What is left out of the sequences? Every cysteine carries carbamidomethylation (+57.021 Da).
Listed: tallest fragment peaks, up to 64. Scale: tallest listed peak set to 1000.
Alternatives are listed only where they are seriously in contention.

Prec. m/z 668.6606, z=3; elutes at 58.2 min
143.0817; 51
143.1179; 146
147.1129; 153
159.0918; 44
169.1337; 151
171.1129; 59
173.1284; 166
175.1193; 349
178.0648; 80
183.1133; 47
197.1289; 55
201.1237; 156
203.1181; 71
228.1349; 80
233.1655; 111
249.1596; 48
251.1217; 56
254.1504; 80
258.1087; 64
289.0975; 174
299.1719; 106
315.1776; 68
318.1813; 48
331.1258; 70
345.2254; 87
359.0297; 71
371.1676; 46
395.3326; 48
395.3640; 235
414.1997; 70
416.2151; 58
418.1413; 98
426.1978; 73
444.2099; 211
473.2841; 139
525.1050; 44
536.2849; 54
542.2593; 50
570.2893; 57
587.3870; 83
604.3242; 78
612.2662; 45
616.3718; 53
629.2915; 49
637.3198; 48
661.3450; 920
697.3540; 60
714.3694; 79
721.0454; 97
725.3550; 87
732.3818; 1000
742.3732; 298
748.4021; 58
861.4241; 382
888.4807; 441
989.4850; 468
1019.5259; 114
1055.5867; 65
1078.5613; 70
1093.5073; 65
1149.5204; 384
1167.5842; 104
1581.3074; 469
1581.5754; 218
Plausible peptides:
  ISGADINAICQEAGMQAVR (0.99)
Modifications: only the fixed ones; Chemical formula: C81H138N26O29S2; Theoretical neutral mass: 2002.9564 Da; Precursor mass error: +1.8 ppm; Intensity explained: 61%; Bond coverage: 12 of 18; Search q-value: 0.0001; Observed mass: 2002.960 Da; Residues whose order the peaks leave open: I1-S2, G3-D5, I6-A8, A17-V18
Identified fragments:
143.0817; 51 <?>
143.1179; 146 <internal AV-CO>
147.1129; 153 <?>
159.0918; 44 <?>
169.1337; 151 <?>
171.1129; 59 <internal AV>
173.1284; 166 <a(2)>
175.1193; 349 <y(1)>
178.0648; 80 <?>
183.1133; 47 <b(2)-H2O>
197.1289; 55 <?>
201.1237; 156 <b(2)>
203.1181; 71 <?>
228.1349; 80 <internal IN>
233.1655; 111 <?>
249.1596; 48 <?>
251.1217; 56 <?>
254.1504; 80 <?>
258.1087; 64 <internal QE>
289.0975; 174 <internal CQ>
299.1719; 106 <internal INA>
315.1776; 68 <?>
318.1813; 48 <?>
331.1258; 70 <internal SGAD>
345.2254; 87 <y(3)>
359.0297; 71 <?>
371.1676; 46 <?>
395.3326; 48 <?>
395.3640; 235 <?>
414.1997; 70 <internal ADIN>
416.2151; 58 <a(5)>
418.1413; 98 <internal CQE>
426.1978; 73 <b(5)-H2O>
444.2099; 211 <b(5)>
473.2841; 139 <y(4)>
525.1050; 44 <?>
536.2849; 54 <?>
542.2593; 50 <?>
570.2893; 57 <?>
587.3870; 83 <?>
604.3242; 78 <y(5)>
612.2662; 45 <?>
616.3718; 53 <?>
629.2915; 49 <?>
637.3198; 48 <?>
661.3450; 920 <y(6)>
697.3540; 60 <?>
714.3694; 79 <?>
721.0454; 97 <?>
725.3550; 87 <b(8)-NH3>
732.3818; 1000 <y(7)>
742.3732; 298 <b(8)>
748.4021; 58 <?>
861.4241; 382 <y(8)>
888.4807; 441 <?>
989.4850; 468 <y(9)>
1019.5259; 114 <?>
1055.5867; 65 <?>
1078.5613; 70 <?>
1093.5073; 65 <?>
1149.5204; 384 <y(10)>
1167.5842; 104 <?>
1581.3074; 469 <?>
1581.5754; 218 <?>

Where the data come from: The specimen is from Schistosoma mansoni. Recorded for this sample: material: esophageal fragment; time: adult, 45 days after mouse infection. The sample was digested using trypsin.